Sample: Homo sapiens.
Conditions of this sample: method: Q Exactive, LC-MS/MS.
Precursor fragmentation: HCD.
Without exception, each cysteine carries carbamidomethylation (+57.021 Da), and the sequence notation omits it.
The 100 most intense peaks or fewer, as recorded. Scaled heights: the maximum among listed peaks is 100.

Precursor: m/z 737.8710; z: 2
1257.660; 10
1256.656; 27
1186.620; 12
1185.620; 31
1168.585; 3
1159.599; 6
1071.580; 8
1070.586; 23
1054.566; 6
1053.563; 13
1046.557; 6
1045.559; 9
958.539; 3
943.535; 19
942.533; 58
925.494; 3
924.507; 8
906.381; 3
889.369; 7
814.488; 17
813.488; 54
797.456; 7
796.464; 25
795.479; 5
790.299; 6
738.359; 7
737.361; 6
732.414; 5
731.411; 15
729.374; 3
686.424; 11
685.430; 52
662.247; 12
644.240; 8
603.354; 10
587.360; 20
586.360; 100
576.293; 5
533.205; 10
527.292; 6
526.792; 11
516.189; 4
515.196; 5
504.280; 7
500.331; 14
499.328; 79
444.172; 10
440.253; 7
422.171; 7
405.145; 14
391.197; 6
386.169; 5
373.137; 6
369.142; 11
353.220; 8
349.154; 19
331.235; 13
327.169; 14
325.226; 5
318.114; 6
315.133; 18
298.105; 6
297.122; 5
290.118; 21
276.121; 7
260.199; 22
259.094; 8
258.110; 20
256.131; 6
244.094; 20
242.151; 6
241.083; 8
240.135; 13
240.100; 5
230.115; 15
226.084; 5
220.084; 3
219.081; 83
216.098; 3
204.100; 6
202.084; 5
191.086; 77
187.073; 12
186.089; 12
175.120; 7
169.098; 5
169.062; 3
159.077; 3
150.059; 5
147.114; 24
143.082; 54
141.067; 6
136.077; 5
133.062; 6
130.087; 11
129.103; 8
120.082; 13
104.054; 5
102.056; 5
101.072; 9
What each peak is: 147.11 [y(1)] | 260.20 [y(2)] | 331.24 [y(3)] | 499.33 [y(5)] | 586.36 [y(6)] | 685.43 [y(7)] | 813.49 [y(8)] | 942.53 [y(9)] | 1070.59 [y(10)] | 1185.62 [y(11)] | 1256.66 [y(12)] | 219.08 [b(2)] | 290.12 [b(3)] | 405.15 [b(4)] | 533.21 [b(5)] | 662.25 [b(6)] | 889.37 [b(8)] | 129.10 [y(1)-18] | 130.09 [y(1)-17] | 795.48 [y(8)-18] | 796.46 [y(8)-17] | 1053.56 [y(10)-17] | 526.79 [y(10)-18^2] | 1168.59 [y(11)-17] | 515.20 [b(5)-18] | 644.24 [b(6)-18] | 191.09 [a(2)] | 143.08 [int(AA)] | 159.08 [int(AD-28)] | 169.10 [int(PA)] | 187.07 [int(AD)] | 216.10 [int(DQ-28)] | 230.12 [int(QE-28)] | 240.10 [int(QE-18)] | 240.14 [int(PAA)] | 244.09 [int(DQ)] | 256.13 [int(SPA)] | 258.11 [int(QE)] | 315.13 [int(ADQ)] | 318.11 [int(MAD)] | 327.17 [int(SPAA)] | 353.22 [int(PAAI)] | 373.14 [int(DQE)] | 386.17 [int(QEQ)] | 444.17 [int(ADQE)] | 101.07 [immonium Q] | 102.06 [immonium E] | 104.05 [immonium M] | 220.08 [b(2) M+1] | 500.33 [y(5) M+1] | 527.29 [y(10)-18^2 M+1] | 587.36 [y(6) M+1] | 814.49 [y(8) M+1] | 943.54 [y(9) M+1] | 1054.57 [y(10)-17 M+1] | 1071.58 [y(10) M+1] | 1186.62 [y(11) M+1] | 1257.66 [y(12) M+1]
Candidate: SMADQEQVSPAAIK (prob. 99%)
Mods: none
Chemical formula: C61H103N17O23S
Monoisotopic mass: 1473.7133 Da
Error: +9.6 ppm
Neutral mass: 1473.727 Da
Stretches of unproven order: S1-M2, P10-A11